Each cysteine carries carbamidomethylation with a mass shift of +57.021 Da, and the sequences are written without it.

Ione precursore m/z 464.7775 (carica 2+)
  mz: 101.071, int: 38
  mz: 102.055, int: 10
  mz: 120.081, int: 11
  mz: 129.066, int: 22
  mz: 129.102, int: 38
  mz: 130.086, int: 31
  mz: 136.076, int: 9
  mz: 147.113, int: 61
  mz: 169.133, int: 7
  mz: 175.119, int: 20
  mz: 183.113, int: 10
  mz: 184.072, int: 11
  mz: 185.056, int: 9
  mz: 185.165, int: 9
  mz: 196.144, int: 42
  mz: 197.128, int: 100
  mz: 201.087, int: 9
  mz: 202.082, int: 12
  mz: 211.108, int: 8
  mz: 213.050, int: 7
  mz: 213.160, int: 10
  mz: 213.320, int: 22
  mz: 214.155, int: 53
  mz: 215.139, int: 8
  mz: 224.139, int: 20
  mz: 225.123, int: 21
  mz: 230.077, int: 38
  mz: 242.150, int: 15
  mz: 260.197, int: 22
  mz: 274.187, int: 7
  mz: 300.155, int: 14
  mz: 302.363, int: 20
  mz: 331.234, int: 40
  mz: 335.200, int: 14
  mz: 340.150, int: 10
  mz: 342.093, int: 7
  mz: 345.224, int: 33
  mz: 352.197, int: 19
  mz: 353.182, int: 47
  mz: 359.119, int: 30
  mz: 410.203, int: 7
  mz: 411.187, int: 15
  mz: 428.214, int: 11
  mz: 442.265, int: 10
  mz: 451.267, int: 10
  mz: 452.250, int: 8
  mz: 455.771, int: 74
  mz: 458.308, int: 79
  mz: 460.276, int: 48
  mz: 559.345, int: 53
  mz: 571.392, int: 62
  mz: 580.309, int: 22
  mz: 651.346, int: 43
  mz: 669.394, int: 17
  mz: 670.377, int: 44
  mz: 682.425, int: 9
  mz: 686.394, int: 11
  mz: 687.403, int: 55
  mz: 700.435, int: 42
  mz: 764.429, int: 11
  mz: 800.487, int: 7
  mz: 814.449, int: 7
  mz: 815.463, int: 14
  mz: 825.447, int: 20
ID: QIQVEALK
Confidence: 0.99
Calculated monoisotopic mass: 927.5389 Da; Precursor error: +1.6 ppm; Bonds covered: 7 of 7; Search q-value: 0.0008; Protein match: RNA polymerase sigma factor RpoS (rpoS, A0A2S6EYZ0); Residues: 335-342; Taxon: Legionella pneumophila; Neutral mass: 927.540 Da
Peak identities: y1 (147.113) | y2 (260.197) | y3 (331.234) | y4 (460.276) | y5 (559.345) | y6 (687.403) | y7 (800.487) | b2 (242.150) | y1-H2O (129.102) | y1-NH3 (130.086) | y4-H2O (442.265) | y6-H2O (669.394) | y6-NH3 (670.377) | y6-H2O²⁺ (335.200) | b2-H2O (224.139) | b2-NH3 (225.123) | b3-H2O (352.197) | b3-NH3 (353.182) | b4-H2O (451.267) | b4-NH3 (452.250) | b5-H2O (580.309) | b6-H2O (651.346) | b7-H2O (764.429) | a1 (101.071) | a2 (214.155) | p-H2O²⁺ (455.771) | internal EA (201.087) | internal VEA (300.155) | internal QVEA (428.214) | Imm-E (102.055)

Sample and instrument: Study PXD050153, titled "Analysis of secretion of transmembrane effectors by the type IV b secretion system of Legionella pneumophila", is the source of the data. The analysed material came from Legionella pneumophila. Proteolytic enzyme: trypsin. The peptide ions were fragmented by HCD; the mass spectrometer was Q Exactive.